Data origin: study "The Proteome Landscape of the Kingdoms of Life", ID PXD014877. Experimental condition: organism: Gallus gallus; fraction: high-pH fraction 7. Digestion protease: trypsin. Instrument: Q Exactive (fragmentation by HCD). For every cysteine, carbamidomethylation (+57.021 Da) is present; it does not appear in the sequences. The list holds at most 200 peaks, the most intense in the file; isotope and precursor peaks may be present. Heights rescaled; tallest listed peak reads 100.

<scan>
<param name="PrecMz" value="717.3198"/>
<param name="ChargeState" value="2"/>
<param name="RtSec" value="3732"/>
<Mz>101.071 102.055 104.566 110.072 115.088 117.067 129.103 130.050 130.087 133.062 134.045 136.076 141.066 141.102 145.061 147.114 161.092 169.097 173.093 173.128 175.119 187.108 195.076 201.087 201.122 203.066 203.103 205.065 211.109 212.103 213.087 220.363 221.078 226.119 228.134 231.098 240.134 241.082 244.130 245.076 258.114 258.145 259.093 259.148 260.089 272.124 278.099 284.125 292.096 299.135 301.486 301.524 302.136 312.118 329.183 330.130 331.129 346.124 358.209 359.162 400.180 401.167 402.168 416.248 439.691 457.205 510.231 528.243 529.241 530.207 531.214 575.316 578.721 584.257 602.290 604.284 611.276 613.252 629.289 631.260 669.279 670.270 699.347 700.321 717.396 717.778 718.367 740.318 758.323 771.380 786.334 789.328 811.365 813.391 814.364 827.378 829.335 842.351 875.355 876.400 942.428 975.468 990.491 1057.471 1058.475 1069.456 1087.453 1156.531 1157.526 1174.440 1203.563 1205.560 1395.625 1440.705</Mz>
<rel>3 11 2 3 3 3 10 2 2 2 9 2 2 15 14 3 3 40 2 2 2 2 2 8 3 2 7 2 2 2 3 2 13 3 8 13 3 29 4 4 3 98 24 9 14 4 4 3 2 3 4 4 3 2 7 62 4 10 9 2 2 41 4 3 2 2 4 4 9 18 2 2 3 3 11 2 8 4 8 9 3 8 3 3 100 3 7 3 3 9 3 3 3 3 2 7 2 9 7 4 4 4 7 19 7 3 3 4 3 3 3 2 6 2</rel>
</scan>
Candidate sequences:
  TEDKPEIEDVGSD (firm, 99%)
Modified residues: none
Monoisotopic mass: 1432.6205 Da
Mass error: +3.1 ppm
Matched intensity: 16%
Bonds covered: 9 of 12
Neutral mass: 1432.625 Da
Specificity: one end was not made by the enzyme
Residues whose order the peaks leave open: T1-E2, K4-E6
Assignments: 1057.471 is b9, 260.089 is y3-H2O, 221.078 is y2, 231.098 is b2, 102.055 is E immonium, 346.124 is b3, 529.241 is b9^2, 134.045 is y1, 203.103 is a2, 1058.475 is b9 iso1, 942.428 is b8, 1156.531 is b10, 278.099 is y3, 213.087 is b2-H2O, 813.391 is b7, 700.321 is b6, 1157.526 is b10 iso1, 203.066 is y2-H2O, 359.162 is y4-H2O